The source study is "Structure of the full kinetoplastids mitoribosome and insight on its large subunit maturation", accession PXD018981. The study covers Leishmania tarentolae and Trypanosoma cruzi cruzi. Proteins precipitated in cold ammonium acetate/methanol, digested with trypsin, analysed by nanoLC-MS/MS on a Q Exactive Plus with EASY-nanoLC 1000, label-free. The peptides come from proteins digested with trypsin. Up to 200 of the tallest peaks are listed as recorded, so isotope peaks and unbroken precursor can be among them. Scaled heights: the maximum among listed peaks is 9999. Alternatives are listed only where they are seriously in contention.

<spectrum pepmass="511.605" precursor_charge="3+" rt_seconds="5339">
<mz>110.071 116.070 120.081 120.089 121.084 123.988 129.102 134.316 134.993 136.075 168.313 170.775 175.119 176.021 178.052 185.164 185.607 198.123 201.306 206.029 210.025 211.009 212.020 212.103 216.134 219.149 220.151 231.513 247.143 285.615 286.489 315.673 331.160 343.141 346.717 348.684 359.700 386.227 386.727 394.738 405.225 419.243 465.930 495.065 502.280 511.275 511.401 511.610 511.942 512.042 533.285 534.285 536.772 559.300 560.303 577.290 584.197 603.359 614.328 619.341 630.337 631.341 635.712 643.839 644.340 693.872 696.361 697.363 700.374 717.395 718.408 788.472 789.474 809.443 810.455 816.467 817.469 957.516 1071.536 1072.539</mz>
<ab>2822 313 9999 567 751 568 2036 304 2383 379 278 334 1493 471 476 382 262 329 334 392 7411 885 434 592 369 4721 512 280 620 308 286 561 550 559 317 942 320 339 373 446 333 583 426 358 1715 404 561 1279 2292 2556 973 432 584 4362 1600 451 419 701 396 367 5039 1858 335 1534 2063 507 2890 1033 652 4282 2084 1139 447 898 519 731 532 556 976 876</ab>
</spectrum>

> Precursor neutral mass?
1531.793 Da. Working: subtract the proton mass 1.00728 from the m/z, then multiply by 3.

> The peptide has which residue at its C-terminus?
Arginine (R).

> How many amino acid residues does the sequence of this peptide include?
Residue count: 13.

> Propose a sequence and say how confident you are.
FVSKDFLHGPVMR
Match confidence: almost certain

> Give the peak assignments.
110.071: imm H, 120.081: imm F, 121.084: imm F M+1, 175.119: y1, 198.123: internal SK-H2O, 216.134: internal SK, 219.149: a2, 220.151: a2 M+1, 247.143: b2, 331.160: internal SKD, 348.684: y6 2+, 405.225: y3, 502.280: y4, 559.300: y5, 560.303: y5 M+1, 577.290: b5, 614.328: b11 2+, 643.839: y11 2+, 644.340: y11 2+ M+1, 696.361: y6, 697.363: y6 M+1, 809.443: y7, 1071.536: y9, 1072.539: y9 M+1
Probable co-eluting peptide: VLRAYNVSPNMLR (3+), giving 419.243: y3, 533.285: y4, 603.359: b5, 630.337: y5, 816.467: b7